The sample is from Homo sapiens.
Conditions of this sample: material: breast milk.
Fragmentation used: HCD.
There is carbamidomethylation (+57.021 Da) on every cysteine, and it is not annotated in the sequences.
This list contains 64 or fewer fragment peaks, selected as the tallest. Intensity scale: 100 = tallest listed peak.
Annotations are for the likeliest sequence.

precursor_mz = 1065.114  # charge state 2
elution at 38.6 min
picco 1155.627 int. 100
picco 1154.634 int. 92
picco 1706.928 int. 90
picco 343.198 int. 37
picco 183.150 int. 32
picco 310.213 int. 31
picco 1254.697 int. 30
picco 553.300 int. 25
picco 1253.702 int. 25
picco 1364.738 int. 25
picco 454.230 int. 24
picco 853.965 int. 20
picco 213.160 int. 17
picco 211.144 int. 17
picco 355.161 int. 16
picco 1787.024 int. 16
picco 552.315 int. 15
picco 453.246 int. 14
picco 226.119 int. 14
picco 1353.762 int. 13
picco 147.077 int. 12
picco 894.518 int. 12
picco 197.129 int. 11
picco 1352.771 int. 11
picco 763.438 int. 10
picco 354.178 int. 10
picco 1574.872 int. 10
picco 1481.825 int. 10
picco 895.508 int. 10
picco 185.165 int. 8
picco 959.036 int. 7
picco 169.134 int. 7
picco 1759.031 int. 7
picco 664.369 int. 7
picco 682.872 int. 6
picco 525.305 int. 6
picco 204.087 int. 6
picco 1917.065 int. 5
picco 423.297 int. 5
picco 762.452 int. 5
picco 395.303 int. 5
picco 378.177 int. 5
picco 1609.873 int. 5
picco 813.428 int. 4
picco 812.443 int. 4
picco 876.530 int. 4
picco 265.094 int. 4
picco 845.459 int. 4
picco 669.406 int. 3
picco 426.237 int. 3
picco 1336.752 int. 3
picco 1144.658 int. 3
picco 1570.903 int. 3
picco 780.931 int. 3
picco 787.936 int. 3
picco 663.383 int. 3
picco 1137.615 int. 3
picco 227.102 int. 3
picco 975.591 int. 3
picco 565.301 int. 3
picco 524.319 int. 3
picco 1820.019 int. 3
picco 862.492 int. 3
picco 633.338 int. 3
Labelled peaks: y1 +Q (147.077) | y3 +PV (343.198) | y6 +RAV (669.406) | y8 +PQ (894.518) | y10 +PY (1154.634) | y11 +V (1253.702) | y12 +V (1352.771) | y13 +Q(+0.98) (1481.825) | y14 +Q (1609.873) | y15 +P (1706.928) | y15(2+) (853.965) | y16 +I (1820.019) | y17 +P (1917.065) | y17(2+) (959.036) | b2 +VL (213.160) | b3 +P (310.213) | b4 +I (423.297) | b9 (975.591) | b16 (1787.024) | y10-NH3 (1137.615) | y15-NH3(2+) (845.459) | a2 (185.165) | a4 (395.303) | a16 (1759.031) | VP-CO internal (169.134) | LP-CO internal (183.150) | VP internal (197.129) | LP internal (211.144) | PQ internal (226.119) | PQQ(+0.98) internal (355.161) | PQQ(+0.98)V internal (454.230) | PQQ(+0.98)VV internal (553.300) | PIPQQ(+0.98) internal (565.301) | PIPQQ(+0.98)V internal (664.369) | y11 M+1 (1254.697)
Candidate sequences:
1) VLPIPQQ(+0.98)VVPYPQRAVPVQ 95%
Molecular formula: C100H161N25O26 | Bonds covered: 12 of 18 | Observed mass: 2128.213 Da | Residues the ladder does not order: V1-L2, P10-Y11, P12-Q13, R14-V16, P17-V18